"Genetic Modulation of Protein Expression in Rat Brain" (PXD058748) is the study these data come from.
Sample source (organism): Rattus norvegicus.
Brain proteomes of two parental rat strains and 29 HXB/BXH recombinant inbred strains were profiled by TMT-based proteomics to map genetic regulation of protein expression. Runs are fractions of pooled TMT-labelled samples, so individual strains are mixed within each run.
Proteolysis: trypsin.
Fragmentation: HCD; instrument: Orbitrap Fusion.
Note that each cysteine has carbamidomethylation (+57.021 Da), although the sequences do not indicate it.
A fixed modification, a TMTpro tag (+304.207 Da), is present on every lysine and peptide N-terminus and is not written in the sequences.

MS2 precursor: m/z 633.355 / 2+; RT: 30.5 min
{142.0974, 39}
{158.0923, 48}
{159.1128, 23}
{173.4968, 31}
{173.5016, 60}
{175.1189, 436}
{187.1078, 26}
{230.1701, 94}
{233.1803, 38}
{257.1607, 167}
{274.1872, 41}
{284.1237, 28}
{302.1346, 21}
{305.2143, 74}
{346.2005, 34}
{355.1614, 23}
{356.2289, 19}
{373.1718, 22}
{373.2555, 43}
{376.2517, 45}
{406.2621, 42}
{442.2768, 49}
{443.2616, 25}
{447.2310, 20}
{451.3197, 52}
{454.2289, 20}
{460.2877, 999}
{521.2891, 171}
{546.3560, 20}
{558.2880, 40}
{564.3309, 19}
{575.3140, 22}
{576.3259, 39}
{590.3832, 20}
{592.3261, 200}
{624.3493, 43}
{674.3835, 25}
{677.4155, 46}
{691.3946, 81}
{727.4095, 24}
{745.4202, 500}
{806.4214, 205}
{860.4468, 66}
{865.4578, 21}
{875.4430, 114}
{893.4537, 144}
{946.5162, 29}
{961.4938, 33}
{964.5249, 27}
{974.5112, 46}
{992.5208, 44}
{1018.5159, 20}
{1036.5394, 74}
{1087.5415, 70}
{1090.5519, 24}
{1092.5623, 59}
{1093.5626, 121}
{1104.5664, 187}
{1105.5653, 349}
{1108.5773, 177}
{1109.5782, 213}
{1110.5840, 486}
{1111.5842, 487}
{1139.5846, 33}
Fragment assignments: y4 460.2877 | y7 745.4202 | y1 175.1189 | b5 806.4214 | b3 592.3261 | b2 521.2891 | y2-NH3 257.1607 | b6 893.4537 | b6-H2O 875.4430 | b4 691.3946 | cleaved tag 305.2143 | y8 860.4468 | y4-H2O 442.2768 | y1-NH3 158.0923 | b7-H2O 974.5112 | b7 992.5208 | y3 373.2555 | precursor-H2O²⁺ 624.3493 | b1 406.2621 | y2 274.1872 | y5-NH3 558.2880 | int. VDS-H2O 284.1237 | a7 964.5249 | int. SV 187.1078 | y4-NH3 443.2616 | y6 674.3835 | y7-H2O 727.4095 | int. SV-CO 159.1128 | int. AVDS 373.1718 | y5 575.3140 | a6 865.4578 | int. VDS 302.1346 | y3-NH3 356.2289 | a3 564.3309
Candidate peptides:
* TDAVDSVVR - 99%
Chemical formula: C47[13C]7H93N13[15N]2O19
Calculated monoisotopic mass: 1264.6948 Da
Explained intensity: 57%
Backbone bonds with an ion: 8 of 8
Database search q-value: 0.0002
Protein match: Staphylococcal nuclease domain-containing protein 1 (Snd1, Q66X93)
Residues: 810-818
Organism: Rattus norvegicus